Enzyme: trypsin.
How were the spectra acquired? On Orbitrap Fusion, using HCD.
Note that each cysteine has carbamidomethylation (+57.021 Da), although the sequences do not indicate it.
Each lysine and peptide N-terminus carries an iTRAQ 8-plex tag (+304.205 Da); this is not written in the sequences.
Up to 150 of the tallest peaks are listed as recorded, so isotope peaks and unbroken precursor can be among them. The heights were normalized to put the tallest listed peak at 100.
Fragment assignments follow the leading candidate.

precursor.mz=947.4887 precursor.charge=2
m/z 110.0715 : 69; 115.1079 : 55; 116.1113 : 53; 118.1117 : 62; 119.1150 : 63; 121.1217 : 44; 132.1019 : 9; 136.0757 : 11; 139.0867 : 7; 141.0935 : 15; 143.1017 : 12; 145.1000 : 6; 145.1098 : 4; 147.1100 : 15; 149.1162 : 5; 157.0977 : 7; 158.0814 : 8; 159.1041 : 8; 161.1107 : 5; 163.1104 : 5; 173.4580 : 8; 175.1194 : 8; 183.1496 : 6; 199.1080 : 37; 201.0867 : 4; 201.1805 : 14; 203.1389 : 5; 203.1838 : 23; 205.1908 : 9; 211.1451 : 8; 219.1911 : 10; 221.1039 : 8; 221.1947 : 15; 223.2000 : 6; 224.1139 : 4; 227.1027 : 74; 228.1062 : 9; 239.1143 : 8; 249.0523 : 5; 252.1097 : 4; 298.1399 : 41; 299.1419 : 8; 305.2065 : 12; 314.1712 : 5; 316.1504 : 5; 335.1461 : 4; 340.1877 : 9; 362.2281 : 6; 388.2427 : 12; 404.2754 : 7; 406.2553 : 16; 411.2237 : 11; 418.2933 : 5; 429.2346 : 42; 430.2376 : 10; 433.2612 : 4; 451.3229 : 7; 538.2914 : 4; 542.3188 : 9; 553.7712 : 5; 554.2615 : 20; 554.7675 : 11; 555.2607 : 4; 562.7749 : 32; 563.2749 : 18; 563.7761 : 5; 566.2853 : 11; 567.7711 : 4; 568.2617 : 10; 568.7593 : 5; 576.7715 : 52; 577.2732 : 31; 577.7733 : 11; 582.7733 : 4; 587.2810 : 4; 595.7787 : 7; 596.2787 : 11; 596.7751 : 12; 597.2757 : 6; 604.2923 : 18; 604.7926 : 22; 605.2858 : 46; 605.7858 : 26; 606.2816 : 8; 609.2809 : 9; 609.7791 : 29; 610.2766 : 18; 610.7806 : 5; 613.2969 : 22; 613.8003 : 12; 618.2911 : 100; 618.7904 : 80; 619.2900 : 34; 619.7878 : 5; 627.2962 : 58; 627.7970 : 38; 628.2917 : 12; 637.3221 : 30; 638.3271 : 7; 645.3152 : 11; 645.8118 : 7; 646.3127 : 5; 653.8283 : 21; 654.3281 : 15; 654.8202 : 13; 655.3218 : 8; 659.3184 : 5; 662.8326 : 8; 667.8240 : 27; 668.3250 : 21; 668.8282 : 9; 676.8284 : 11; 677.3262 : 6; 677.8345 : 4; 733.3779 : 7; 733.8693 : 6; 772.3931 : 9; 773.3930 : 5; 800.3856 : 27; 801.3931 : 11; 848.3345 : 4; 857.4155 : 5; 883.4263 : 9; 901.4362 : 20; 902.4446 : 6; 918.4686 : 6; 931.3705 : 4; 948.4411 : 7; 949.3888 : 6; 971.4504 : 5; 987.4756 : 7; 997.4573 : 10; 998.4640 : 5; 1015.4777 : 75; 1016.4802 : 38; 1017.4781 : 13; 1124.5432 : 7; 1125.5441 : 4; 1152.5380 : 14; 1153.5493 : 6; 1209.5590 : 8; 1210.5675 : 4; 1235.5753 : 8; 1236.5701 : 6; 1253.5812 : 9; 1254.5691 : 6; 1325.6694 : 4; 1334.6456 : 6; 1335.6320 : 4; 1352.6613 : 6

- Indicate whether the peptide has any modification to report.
  Modifications to report: none.

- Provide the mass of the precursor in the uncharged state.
  It comes to 1892.963 Da, via (m/z − 1.00728) × 2.

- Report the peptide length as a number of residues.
  A total of 14 residues.

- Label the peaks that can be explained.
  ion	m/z
y1 +L	132.1019
y2 +A	203.1389
y4 +PE	429.2346
y5 +L	542.3188
b1 +T	406.2553
b2 +C	566.2853
b3 +A	637.3221
b4 +Y	800.3856
b5 +T	901.4362
b6 +N	1015.4777
b7 +H	1152.5380
b7++	576.7715
b8 +T	1253.5812
b8++	627.2962
b9 +V	1352.6613
b9++	676.8284
b10++ +L	733.3779
y3-H2O	314.1712
y4-H2O	411.2237
b5-H2O	883.4263
b6-H2O	997.4573
b7-H2O++	567.7711
b7-NH3++	568.2617
b8-H2O	1235.5753
b8-H2O++	618.2911
b9-H2O	1334.6456
b9-NH3	1335.6320
b9-H2O++	667.8240
a2	538.2914
a4	772.3931
a7	1124.5432
int(LP-CO)	183.1496
int(PE-CO)	199.1080
int(EA)	201.0867
int(LP)	211.1451
int(HT-H2O)	221.1039
int(NH-CO)	224.1139
int(PE)	227.1027
int(HT)	239.1143
int(NH)	252.1097
int(PEA)	298.1399
int(LPE)	340.1877
Imm-H	110.0715
Imm-Y	136.0757
reporter	115.1079
reporter	116.1113
reporter	118.1117
reporter	119.1150
reporter	121.1217
int(PE) isotope	228.1062
int(PEA) isotope	299.1419
y4 isotope	430.2376
b7-NH3++ isotope	568.7593
b7++ isotope	577.2732
b7++ 2nd isotope	577.7733
b8-H2O++ isotope	618.7904
b8-H2O++ 2nd isotope	619.2900
b8-H2O++ 3rd isotope	619.7878
b8++ isotope	627.7970
b3 isotope	638.3271
b9-H2O++ isotope	668.3250
b9-H2O++ 2nd isotope	668.8282
b9++ isotope	677.3262
a4 isotope	773.3930
b4 isotope	801.3931
b5 isotope	902.4446
b6-H2O isotope	998.4640
b6 isotope	1016.4802
b6 2nd isotope	1017.4781
a7 isotope	1125.5441
b7 isotope	1153.5493
b8-H2O isotope	1236.5701

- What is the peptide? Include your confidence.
  #1 TCAYTNHTVLPEAL [secure]